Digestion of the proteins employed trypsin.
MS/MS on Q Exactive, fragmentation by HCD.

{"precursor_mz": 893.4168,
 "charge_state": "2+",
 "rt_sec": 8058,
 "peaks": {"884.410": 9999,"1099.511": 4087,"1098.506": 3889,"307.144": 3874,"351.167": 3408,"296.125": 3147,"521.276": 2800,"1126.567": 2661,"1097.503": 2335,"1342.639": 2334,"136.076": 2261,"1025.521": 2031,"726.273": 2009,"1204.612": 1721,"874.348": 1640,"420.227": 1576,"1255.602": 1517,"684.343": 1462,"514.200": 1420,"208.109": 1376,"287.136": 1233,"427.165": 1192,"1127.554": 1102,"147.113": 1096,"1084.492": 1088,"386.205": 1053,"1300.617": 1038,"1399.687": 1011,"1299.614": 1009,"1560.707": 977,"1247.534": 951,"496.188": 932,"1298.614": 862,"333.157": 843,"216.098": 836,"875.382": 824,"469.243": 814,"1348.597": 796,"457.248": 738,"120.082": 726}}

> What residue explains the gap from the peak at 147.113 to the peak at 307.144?
The spacing comes out at 160.031. That corresponds to cysteine (C) with carbamidomethylation, residue mass 160.031.

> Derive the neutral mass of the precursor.
1784.819 Da, where the mass equals 2 times (m/z − 1.00728).

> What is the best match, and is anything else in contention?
{"QPSMSETMPLYTLC[Carbamidomethyl]K": 0.99}

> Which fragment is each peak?
| m/z | ion |
|---|---|
| 136.076 | immonium Y |
| 147.113 | y1 |
| 208.109 | b2-H2O |
| 296.125 | b3-NH3 |
| 307.144 | y2 |
| 420.227 | y3 |
| 427.165 | b4-NH3 |
| 514.200 | b5-NH3 |
| 521.276 | y4 |
| 684.343 | y5 |
| 874.348 | b8-H2O |
| 884.410 | parent-H2O²⁺ |
| 1025.521 | y8 |
| 1084.492 | b10-H2O |
| 1126.567 | y9 |
| 1247.534 | b11-H2O |
| 1255.602 | y10 |
| 1342.639 | y11 |
| 1348.597 | b12-H2O |
| 1560.707 | y13 |